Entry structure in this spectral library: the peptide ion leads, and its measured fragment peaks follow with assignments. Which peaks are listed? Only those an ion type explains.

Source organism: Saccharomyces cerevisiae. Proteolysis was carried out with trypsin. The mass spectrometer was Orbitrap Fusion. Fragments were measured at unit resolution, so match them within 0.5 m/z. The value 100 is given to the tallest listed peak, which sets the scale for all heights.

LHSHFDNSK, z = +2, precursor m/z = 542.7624
234.2 7 y(2)
251.1 16 b(2)
320.2 10 b(3)-H2O
348.2 7 y(3)
533.5 100 precursor-H2O 2+
610.3 6 y(5)
737.4 4 b(6)
747.3 14 y(6)
748.5 5 y(6) M+1
834.4 31 y(7)
835.4 11 y(7) M+1
Confidence: 99%